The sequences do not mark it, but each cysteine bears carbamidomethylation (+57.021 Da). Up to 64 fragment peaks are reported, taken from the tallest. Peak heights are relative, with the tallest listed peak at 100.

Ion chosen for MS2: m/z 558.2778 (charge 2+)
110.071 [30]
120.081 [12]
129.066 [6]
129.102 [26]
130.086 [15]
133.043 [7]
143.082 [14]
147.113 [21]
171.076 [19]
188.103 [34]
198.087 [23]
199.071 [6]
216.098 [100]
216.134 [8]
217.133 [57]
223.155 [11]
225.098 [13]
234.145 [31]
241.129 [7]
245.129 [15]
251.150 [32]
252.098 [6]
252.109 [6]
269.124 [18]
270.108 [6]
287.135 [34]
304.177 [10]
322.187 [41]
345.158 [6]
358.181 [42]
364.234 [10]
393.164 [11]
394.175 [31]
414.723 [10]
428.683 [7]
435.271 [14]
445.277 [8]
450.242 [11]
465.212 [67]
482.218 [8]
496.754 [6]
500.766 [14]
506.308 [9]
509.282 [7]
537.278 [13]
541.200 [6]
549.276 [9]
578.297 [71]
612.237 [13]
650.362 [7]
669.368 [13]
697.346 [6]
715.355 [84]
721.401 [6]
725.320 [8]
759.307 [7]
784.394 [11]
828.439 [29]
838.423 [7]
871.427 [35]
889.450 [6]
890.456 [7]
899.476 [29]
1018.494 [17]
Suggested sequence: NTALHLACSK isolated at M+1
Assignment confidence: 0.90
Not ruled out: none
Formula: C46H79N15O15S
Calculated mass: 1113.5601 Da
Explained intensity: 73%
Bond coverage: 9 of 9
Neutral mass: 1114.541 Da (M+1 peak)
Residues whose order the peaks leave open: none
Assigned peaks: 216.098 is b2, 715.355 is y6, 578.297 is y5, 465.212 is y4, 358.181 is y6++, 322.187 is int. ALH, 287.135 is b3, 188.103 is a2, 251.150 is int. LH, 394.175 is y3, 234.145 is y2, 110.071 is imm H, 899.476 is y8, 828.439 is y7, 129.102 is y1-H2O, 198.087 is b2-H2O, 147.113 is y1, 269.124 is b3-H2O, 130.086 is y1-NH3, 500.766 is y9++, 435.271 is int. ALHL, 537.278 is b5, 450.242 is y8++, 223.155 is int. LH-CO, 364.234 is int. LHL, 414.723 is y7++, 549.276 is precursor-NH3++, 216.134 is y2-H2O, 482.218 is int. HLAC, 650.362 is b6, 509.282 is a5, 133.043 is imm C(cam), 697.346 is y6-H2O, 345.158 is int. LAC, 199.071 is b2-NH3, 270.108 is b3-NH3, 721.401 is b7

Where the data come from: The sample was taken from Homo sapiens. The sample: clinical group: histologically normal; time: adult; material: prostate; extract: basic reversed-phase peptide fractionation; method: basic reversed-phase fractionation, LTQ Orbitrap Elite; fraction: 05. Proteolysis was carried out with trypsin. Fragmentation technique: HCD.